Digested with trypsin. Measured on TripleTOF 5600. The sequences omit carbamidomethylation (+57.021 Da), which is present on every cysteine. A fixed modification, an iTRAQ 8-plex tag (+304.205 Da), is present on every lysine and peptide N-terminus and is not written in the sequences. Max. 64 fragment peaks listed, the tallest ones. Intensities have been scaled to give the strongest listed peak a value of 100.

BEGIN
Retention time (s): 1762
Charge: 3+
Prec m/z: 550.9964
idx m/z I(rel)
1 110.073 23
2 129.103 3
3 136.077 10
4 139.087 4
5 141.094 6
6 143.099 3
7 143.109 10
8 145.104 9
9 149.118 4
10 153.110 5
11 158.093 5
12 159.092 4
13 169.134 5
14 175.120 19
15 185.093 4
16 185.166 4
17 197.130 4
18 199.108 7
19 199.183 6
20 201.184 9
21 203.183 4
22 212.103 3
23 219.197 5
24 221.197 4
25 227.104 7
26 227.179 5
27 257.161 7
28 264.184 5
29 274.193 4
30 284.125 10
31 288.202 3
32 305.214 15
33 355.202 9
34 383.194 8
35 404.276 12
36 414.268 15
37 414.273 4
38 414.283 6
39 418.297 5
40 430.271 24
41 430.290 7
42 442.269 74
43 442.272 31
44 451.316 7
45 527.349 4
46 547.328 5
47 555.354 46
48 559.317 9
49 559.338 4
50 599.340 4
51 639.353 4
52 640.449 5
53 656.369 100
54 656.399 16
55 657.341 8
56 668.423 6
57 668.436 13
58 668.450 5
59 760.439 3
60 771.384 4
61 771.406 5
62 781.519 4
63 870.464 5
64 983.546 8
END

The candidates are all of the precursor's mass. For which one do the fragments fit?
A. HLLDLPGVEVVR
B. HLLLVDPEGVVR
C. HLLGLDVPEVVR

Candidate B. Counting the matched b and y ions gives 5 for A, 10 for B and 6 for C.

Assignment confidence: almost certain, 99%
Fragment annotation:
y1 175.12
y4 430.27
y5 559.32
y6 656.37
y8 870.46
y9 983.55
b1 442.27
b2 555.35
b3 668.44
b4 781.52
y1-NH3 158.09
y2-NH3 257.16
a1 414.27
PEG internal 284.13
Imm-H 110.07
tag ion 305.21